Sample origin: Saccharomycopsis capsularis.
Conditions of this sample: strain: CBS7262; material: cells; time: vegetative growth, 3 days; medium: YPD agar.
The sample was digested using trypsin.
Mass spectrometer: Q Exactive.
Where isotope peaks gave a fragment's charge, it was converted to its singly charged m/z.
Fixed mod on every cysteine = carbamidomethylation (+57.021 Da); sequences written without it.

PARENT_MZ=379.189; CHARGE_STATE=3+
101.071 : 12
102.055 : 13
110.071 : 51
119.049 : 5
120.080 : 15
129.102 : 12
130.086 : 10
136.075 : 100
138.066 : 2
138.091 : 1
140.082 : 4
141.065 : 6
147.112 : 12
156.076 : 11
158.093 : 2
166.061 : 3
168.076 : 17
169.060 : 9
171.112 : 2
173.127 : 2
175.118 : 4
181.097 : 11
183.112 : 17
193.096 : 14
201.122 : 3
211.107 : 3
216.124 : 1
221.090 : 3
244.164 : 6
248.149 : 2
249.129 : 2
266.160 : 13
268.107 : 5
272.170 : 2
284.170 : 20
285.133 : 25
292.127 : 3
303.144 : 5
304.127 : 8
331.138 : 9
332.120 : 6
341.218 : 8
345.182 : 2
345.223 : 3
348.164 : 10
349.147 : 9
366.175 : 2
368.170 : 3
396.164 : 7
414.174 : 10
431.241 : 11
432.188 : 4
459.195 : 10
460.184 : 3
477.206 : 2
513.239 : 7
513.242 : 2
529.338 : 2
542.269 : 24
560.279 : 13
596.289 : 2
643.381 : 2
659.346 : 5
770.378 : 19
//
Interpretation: QGYQVEFHK, confident, 99%
Theoretical neutral mass: 1134.5458 Da; Bonds covered: 6 of 8
Ion assignments: 101.071 = a1; 102.055 = E immonium; 110.071 = H immonium; 120.080 = F immonium; 129.102 = y1-H2O; 130.086 = y1-NH3; 136.075 = Y immonium; 147.112 = y1; 158.093 = a2; 168.076 = b2-H2O; 169.060 = b2-NH3; 193.096 = internal GY-CO; 216.124 = y3++; 221.090 = internal GY; 266.160 = y2-H2O; 284.170 = y2; 285.133 = internal FH; 292.127 = internal YQ; 331.138 = b3-H2O; 332.120 = b3-NH3; 349.147 = b3; 396.164 = internal EFH-H2O; 414.174 = internal EFH; 431.241 = y3; 459.195 = b4-H2O; 460.184 = b4-NH3; 477.206 = b4; 513.242 = internal VEFH; 542.269 = y4-H2O; 560.279 = y4; 659.346 = y5; 770.378 = y6-NH3